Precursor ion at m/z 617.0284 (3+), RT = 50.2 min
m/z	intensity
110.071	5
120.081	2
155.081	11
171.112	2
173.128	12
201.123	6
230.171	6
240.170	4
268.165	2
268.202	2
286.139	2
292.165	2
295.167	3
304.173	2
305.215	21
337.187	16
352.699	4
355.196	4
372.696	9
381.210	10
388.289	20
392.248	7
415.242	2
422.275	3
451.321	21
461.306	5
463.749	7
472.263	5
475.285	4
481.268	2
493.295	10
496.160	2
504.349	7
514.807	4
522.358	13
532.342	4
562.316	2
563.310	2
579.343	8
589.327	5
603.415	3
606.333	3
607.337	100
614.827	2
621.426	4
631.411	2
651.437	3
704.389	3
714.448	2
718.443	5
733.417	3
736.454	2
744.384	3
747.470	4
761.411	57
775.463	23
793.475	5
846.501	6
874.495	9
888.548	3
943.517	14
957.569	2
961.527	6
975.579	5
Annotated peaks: none made
Candidate: unidentified

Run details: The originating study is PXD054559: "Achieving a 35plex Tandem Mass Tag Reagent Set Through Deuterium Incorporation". The specimen is from Homo sapiens. Recorded for this sample: material: cells. Digested with trypsin. Fragmentation used: HCD.